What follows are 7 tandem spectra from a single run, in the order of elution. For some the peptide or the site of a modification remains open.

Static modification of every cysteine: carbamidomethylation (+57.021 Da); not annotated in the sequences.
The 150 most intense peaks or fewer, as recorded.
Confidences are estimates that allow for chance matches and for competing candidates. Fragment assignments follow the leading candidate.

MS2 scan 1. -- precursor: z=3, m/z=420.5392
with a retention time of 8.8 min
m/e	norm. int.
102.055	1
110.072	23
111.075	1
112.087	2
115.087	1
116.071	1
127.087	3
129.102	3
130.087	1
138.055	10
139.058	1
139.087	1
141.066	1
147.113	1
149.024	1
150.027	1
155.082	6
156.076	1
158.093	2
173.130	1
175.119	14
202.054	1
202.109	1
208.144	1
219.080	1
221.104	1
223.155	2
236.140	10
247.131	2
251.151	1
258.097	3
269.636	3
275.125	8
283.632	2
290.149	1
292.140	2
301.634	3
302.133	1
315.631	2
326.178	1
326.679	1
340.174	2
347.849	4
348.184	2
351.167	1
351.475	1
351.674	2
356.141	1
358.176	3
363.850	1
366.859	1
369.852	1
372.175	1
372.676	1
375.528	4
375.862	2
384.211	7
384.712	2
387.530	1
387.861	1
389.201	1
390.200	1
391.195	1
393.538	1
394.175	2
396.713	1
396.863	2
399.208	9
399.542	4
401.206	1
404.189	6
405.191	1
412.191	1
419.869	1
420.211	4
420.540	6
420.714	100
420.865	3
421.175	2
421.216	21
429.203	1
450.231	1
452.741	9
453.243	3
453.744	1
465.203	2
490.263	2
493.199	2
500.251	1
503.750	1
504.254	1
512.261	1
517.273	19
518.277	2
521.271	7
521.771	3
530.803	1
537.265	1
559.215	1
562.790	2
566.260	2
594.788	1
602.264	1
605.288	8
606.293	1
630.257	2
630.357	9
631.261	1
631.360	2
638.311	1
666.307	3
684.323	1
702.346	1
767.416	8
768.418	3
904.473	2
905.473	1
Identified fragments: y1 175.119, y2 290.149, y3 404.189, y4 517.273, y5 630.357, y6 767.416, y6++ 384.211, y7 904.473, y7++ 452.741, y8++ 521.271, y8+++ 347.849, y9++ 594.788, y9+++ 396.863, b2 219.080, b3 356.141, b4 493.199, b5 630.257, b5++ 315.631, b6++ 372.175, y1-NH3 158.093, y4-NH3 500.251, y8-H2O++ 512.261, y9-CH4SO++ 562.790, b2-CH4SO 155.082, b3-CH4SO 292.140, b4-CH4SO 429.203, b5-CH4SO 566.260, a4 465.203, a5 602.264, precursor-CH4SO+++ 399.208, precursor+++ 420.540, HI-CO internal 223.155, HH-CO internal 247.131, HI internal 251.151, HH internal 275.125, imm H 110.072, imm R-NH3 112.087, imm H isotope 111.075, y8+++ isotope 348.184, b6++ isotope 372.676, y6++ isotope 384.712, precursor-CH4SO+++ isotope 399.542, y3 isotope 405.191, y7++ isotope 453.243, y7++ 2nd isotope 453.744, y4 isotope 518.277, y8++ isotope 521.771, b5 isotope 631.261, y5 isotope 631.360, y6 isotope 768.418, y7 isotope 905.473
Top candidate: AM[+15.9949]HHHILNDR (near certain, 99%)

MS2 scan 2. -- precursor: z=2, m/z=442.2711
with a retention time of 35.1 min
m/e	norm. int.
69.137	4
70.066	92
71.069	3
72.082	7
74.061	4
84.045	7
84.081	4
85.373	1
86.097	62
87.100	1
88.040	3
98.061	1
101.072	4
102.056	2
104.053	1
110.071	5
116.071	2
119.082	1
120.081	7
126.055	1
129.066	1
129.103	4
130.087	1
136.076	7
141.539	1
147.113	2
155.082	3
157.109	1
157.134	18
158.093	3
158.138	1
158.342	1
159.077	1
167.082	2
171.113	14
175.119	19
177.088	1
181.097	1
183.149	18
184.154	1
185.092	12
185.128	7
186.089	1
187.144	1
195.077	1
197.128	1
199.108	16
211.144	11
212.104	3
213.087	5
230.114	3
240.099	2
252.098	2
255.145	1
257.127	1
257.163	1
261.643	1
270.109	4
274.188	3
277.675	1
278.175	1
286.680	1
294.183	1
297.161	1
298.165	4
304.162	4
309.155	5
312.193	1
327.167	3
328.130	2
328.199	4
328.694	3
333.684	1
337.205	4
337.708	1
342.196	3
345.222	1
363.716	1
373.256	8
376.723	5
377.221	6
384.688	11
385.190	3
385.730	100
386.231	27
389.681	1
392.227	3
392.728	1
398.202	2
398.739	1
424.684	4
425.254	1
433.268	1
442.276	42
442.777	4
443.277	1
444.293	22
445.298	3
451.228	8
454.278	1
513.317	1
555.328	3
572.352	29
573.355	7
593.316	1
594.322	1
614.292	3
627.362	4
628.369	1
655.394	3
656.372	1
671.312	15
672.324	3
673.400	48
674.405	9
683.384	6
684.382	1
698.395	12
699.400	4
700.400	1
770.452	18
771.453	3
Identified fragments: y1 175.119, y2 274.188, y3 373.256, y4 444.293, y5 572.352, y5++ 286.680, y6 673.400, y6++ 337.205, y7 770.452, y7++ 385.730, b2 211.144, b3 312.193, y1-H2O 157.109, y1-NH3 158.093, y2-NH3 257.163, y5-NH3 555.328, y6-H2O 655.394, y6-NH3 656.372, y6-H2O++ 328.199, y7-H2O++ 376.723, b3-H2O 294.183, a2 183.149, precursor-H2O++ 433.268, AV internal 171.113, PT-H2O internal 181.097, PT internal 199.108, TQ-H2O internal 212.104, TQ internal 230.114, PTQ-H2O internal 309.155, PTQ internal 327.167, PTQA internal 398.202, imm P 70.066, imm V 72.082, imm T 74.061, imm Q-NH3 84.045, imm L/I 86.097, imm Q 101.072, imm P isotope 71.069, imm L/I isotope 87.100, a2 isotope 184.154, y6++ isotope 337.708, y7++ isotope 386.231, y4 isotope 445.298, y5 isotope 573.355, y6 isotope 674.405, y7 isotope 771.453
Top candidate: LPTQAVVR (near certain, 99%)

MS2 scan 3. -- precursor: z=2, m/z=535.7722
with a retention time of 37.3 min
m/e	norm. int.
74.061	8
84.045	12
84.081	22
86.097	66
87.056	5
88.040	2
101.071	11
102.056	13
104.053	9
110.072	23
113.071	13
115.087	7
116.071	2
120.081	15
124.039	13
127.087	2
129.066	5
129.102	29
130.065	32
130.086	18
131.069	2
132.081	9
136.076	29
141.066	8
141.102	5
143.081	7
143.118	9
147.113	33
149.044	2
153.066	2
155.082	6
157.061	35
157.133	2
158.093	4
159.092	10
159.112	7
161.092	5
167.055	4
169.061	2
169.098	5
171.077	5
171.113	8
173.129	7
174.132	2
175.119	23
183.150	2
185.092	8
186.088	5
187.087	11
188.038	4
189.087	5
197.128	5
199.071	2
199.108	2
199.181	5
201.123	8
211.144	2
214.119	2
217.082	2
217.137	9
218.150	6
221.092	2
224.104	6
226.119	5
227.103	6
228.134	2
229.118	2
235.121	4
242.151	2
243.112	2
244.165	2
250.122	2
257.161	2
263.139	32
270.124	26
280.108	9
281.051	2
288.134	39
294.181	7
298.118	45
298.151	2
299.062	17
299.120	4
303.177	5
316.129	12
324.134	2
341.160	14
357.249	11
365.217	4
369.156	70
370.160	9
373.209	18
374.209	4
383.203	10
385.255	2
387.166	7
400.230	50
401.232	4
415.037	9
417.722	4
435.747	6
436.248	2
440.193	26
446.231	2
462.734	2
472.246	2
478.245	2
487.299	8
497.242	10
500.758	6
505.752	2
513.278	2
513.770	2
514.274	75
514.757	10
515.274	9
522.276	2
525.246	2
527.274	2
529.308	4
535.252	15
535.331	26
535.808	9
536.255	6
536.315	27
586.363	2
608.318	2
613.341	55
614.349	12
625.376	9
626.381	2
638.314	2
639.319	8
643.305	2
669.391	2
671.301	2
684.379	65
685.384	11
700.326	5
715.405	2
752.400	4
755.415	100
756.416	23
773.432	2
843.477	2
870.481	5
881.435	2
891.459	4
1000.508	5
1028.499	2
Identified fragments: y1 175.119, y2 303.177, y3 400.230, y4 514.274, y5 613.341, y6 684.379, y7 755.415, b2 316.129, b3 387.166, y1-NH3 158.093, y3-NH3 383.203, y4-NH3 497.242, y8-NH3++ 462.734, b2-H2O 298.118, b3-H2O 369.156, b4-H2O 440.193, a1 102.056, a2 288.134, AA-CO internal 115.087, AA internal 143.081, AV-CO internal 143.118, AV internal 171.113, VN internal 214.119, PQ internal 226.119, AAV internal 242.151, imm E-H2O 84.045, imm N 87.056, imm Q 101.071, imm W 159.092, b2-H2O isotope 299.120, b3-H2O isotope 370.160, y3 isotope 401.232, y4 isotope 515.274, y5 isotope 614.349, y6 isotope 685.384, y7 isotope 756.416
Top candidate: EWAAVNPQR (near certain, 99%)

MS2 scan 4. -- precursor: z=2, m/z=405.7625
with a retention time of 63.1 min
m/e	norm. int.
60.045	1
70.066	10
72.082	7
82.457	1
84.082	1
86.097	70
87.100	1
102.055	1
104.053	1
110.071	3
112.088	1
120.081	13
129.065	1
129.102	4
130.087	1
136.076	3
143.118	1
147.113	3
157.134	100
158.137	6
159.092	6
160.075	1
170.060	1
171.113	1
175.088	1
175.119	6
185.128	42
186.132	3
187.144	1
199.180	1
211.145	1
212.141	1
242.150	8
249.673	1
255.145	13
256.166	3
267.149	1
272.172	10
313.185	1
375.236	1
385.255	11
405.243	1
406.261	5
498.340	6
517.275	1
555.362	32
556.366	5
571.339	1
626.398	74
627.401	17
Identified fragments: y1 175.119, y2 272.172, y3 385.255, y4 498.340, y4++ 249.673, y5 555.362, y6 626.398, b2 185.128, b3 256.166, b4 313.185, y2-NH3 255.145, a2 157.134, AG internal 129.065, GL-CO internal 143.118, GL internal 171.113, LP internal 211.145, LAG internal 242.150, imm P 70.066, imm L/I 86.097, imm R-NH3 112.088, imm L/I isotope 87.100, a2 isotope 158.137, b2 isotope 186.132, y5 isotope 556.366, y6 isotope 627.401
Top candidate: ALAGLLPR (near certain, 99%)

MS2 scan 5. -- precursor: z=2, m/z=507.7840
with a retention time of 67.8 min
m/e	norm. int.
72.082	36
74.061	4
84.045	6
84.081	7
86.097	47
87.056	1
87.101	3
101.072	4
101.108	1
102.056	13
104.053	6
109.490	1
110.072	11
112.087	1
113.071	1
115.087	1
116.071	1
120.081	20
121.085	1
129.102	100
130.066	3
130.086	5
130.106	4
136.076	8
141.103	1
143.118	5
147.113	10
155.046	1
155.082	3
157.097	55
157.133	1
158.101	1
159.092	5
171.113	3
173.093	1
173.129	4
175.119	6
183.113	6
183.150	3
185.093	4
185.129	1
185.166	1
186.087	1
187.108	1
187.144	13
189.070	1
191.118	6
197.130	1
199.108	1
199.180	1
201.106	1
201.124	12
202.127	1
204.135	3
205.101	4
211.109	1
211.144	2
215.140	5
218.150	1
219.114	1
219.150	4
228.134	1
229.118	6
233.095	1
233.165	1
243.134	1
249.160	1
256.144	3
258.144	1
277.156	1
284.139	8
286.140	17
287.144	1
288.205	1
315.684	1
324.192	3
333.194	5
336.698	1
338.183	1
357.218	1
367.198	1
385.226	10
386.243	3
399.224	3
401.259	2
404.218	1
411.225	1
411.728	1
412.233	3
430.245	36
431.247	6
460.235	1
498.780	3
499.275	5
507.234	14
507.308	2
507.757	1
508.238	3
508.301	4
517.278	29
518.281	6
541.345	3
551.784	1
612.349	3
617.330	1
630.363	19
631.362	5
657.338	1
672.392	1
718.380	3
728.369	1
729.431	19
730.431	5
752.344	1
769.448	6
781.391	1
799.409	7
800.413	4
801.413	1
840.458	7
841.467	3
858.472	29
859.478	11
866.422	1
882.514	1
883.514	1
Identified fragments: y1 147.113, y2 333.194, y3 430.245, y4 517.278, y5 630.363, y5++ 315.684, y6 729.431, y7 858.472, b2 157.097, b3 286.140, y1-NH3 130.086, y3-H2O 412.233, y5-H2O 612.349, y7-H2O 840.458, b4-H2O 367.198, a2 129.102, a3 258.144, precursor-H2O++ 498.780, precursor-NH3++ 499.275, LS-CO internal 173.129, LS-H2O internal 183.113, SP internal 185.093, LS internal 201.124, VE-H2O internal 211.109, VE internal 229.118, PW-CO internal 256.144, PW internal 284.139, imm V 72.082, imm E-H2O 84.045, imm K-NH3 84.081, imm L/I 86.097, imm K 101.108, imm E 102.056, imm W 159.092, imm L/I isotope 87.101, a2 isotope 130.106, b2 isotope 158.101, LS internal isotope 202.127, b3 isotope 287.144, y3 isotope 431.247, y4 isotope 518.281, y5 isotope 631.362, y6 isotope 730.431, y7-H2O isotope 841.467, y7 isotope 859.478
Top candidate: GVEVLSPWK (near certain, 99%)

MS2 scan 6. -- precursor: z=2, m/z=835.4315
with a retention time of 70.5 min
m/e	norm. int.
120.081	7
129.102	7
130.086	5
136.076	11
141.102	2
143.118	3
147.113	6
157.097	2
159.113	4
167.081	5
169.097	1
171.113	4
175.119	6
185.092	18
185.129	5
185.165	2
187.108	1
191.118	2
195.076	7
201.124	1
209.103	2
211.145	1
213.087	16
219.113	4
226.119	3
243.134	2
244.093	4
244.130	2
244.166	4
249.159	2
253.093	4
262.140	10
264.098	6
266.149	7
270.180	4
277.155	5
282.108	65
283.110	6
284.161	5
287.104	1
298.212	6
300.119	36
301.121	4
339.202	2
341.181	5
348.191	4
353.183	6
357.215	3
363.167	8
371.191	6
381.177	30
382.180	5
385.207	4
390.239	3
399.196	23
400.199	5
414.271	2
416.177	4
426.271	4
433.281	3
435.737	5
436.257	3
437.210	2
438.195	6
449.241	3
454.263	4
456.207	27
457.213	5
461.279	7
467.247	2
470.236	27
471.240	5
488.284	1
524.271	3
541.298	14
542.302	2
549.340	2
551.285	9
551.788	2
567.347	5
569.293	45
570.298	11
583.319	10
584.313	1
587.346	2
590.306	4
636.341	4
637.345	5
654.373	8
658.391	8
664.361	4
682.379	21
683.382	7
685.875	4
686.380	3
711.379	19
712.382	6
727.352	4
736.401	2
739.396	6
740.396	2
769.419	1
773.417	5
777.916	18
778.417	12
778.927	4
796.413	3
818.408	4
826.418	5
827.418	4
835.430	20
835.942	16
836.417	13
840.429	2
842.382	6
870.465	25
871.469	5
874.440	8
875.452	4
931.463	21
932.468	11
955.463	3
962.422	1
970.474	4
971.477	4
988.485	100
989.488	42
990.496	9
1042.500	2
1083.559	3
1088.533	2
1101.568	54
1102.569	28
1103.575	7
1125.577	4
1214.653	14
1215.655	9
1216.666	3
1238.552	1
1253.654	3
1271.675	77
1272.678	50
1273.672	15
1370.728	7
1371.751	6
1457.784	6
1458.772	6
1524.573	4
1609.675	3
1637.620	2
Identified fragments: y1 147.113, y2 262.140, y3 399.196, y4 470.236, y5 583.319, y7 711.379, y8 874.440, y9 931.463, y10 988.485, y11 1101.568, y11++ 551.285, y12 1214.653, y13++ 636.341, y14++ 685.875, y15 1457.784, y16++ 777.916, b2 213.087, b3 300.119, b5 456.207, b6 569.293, b7 682.379, b8 739.396, b9 796.413, y1-H2O 129.102, y1-NH3 130.086, y2-H2O 244.130, y10-H2O 970.474, y11-H2O 1083.559, b2-H2O 195.076, b3-H2O 282.108, b4-H2O 381.177, b5-H2O 438.195, b7-H2O 664.361, b14-H2O 1253.654, a2 185.092, a6 541.298, precursor-H2O++ 826.418, precursor++ 835.430, GL-CO internal 143.118, VG internal 157.097, SV-CO internal 159.113, SV-H2O internal 169.097, GL internal 171.113, AI internal 185.129, SV internal 187.108, AH internal 209.103, HD internal 253.093, PSV-H2O internal 266.149, VGL internal 270.180, PSV internal 284.161, PSVG internal 341.181, SVGL internal 357.215, PSVGL internal 454.263, PSVGLL internal 567.347, imm Y 136.076, b3-H2O isotope 283.110, b3 isotope 301.121, b4-H2O isotope 382.180, y3 isotope 400.199, b5 isotope 457.213, y4 isotope 471.240, a6 isotope 542.302, y11++ isotope 551.788, b6 isotope 570.298, b7 isotope 683.382, y14++ isotope 686.380, y7 isotope 712.382, b8 isotope 740.396, y16++ isotope 778.417, y9 isotope 932.468, y10-H2O isotope 971.477, y10 isotope 989.488, y10 2nd isotope 990.496, y11 isotope 1102.569, y11 2nd isotope 1103.575, y12 isotope 1215.655, y12 2nd isotope 1216.666
Top candidate: DPSVGLLGGYGAIAHDK (likely, 65%); alternatively DPSVGLIGGYGAIAHDK (long shot, 35%)
I/L variants: identical fragment masses.

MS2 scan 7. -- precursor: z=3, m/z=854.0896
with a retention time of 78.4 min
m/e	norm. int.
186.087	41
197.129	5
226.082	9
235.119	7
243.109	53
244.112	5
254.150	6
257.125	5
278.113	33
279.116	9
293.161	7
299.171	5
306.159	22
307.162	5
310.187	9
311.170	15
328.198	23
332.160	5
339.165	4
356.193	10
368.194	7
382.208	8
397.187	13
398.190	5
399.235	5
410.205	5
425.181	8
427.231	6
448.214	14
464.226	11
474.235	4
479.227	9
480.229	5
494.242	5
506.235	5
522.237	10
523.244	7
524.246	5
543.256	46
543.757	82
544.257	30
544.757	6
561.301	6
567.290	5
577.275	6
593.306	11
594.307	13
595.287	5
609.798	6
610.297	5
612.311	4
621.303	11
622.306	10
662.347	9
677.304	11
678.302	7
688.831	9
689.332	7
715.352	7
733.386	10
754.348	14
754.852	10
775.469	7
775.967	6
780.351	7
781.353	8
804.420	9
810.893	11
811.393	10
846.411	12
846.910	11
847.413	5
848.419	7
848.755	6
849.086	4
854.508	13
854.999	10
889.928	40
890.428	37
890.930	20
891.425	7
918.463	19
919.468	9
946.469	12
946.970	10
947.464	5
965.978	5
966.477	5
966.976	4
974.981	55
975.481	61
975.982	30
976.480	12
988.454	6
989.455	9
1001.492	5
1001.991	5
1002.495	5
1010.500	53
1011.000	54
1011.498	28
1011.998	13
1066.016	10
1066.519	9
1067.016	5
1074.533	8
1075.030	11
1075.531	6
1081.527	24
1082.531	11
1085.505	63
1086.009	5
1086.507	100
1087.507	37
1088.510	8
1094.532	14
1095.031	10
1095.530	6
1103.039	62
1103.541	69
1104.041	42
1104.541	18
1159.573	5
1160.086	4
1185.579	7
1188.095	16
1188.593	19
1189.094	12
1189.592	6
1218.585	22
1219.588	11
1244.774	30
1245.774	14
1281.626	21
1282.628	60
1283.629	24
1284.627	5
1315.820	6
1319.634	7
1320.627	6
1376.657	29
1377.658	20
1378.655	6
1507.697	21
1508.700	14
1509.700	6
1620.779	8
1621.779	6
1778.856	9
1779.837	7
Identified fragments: y4 448.214, y5 561.301, y6 662.347, y7 733.386, y8 804.420, y9 918.463, y10 1081.527, y11 1218.585, y11++ 609.798, y12 1319.634, y13 1376.657, y13++ 688.831, y14 1507.697, y14++ 754.348, y15 1620.779, y15++ 810.893, y16++ 846.411, y17 1778.856, y17++ 889.928, y18++ 946.469, y19++ 974.981, y20++ 1010.500, y21++ 1074.533, y22++ 1103.039, y23++ 1159.573, y24++ 1188.095, b2 186.087, b3 243.109, b4 356.193, b7 612.311, y19-H2O++ 965.978, y20-H2O++ 1001.492, y21-NH3++ 1066.016, y22-NH3++ 1094.532, b3-NH3 226.082, b4-NH3 339.165, b7-NH3 595.287, a4 328.198, precursor-NH3+++ 848.419, GQA internal 257.125, QGI internal 299.171, b3 isotope 244.112, y11++ isotope 610.297, y13++ isotope 689.332, y14++ isotope 754.852, y15++ isotope 811.393, y16++ isotope 846.910, y16++ 2nd isotope 847.413, precursor-NH3+++ isotope 848.755, precursor-NH3+++ 2nd isotope 849.086, y17++ isotope 890.428, y17++ 2nd isotope 890.930, y17++ 3rd isotope 891.425, y9 isotope 919.468, y18++ isotope 946.970, y18++ 2nd isotope 947.464, y19-H2O++ isotope 966.477, y19-H2O++ 2nd isotope 966.976, y19++ isotope 975.481, y19++ 2nd isotope 975.982, y19++ 3rd isotope 976.480, y20-H2O++ isotope 1001.991, y20-H2O++ 2nd isotope 1002.495, y20++ isotope 1011.000, y20++ 2nd isotope 1011.498, y20++ 3rd isotope 1011.998, y21-NH3++ isotope 1066.519, y21-NH3++ 2nd isotope 1067.016, y21++ isotope 1075.030, y21++ 2nd isotope 1075.531, y10 isotope 1082.531, y22-NH3++ isotope 1095.031, y22-NH3++ 2nd isotope 1095.530, y22++ isotope 1103.541, y22++ 2nd isotope 1104.041, y22++ 3rd isotope 1104.541, y24++ isotope 1188.593, y24++ 2nd isotope 1189.094, y24++ 3rd isotope 1189.592, y11 isotope 1219.588, y12 isotope 1320.627, y13 isotope 1377.658, y13 2nd isotope 1378.655, y14 isotope 1508.700, y14 2nd isotope 1509.700, y15 isotope 1621.779
Top candidate: GQGIGQAGISALMGTHYNAATISADR (near certain, 99%)
Probable co-eluting peptide: GGYFPVPPVDAGQDMR, charge 2, m/z 853.40; its peaks: b3 278.113, y2 306.159, b4 425.181, b5 522.237, b6 621.303, y6 677.304, y9 988.454, y10 1085.505, y12 1281.626

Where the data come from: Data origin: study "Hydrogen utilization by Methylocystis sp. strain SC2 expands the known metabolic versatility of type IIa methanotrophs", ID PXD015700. The sample was taken from Methylocystis hydrogenophila. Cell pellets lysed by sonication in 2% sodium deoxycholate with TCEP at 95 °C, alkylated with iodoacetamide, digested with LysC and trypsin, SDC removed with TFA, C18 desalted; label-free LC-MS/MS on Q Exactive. Sample conditions: strain: SC2; material: cells. The digestion used trypsin. The instrument was Q Exactive.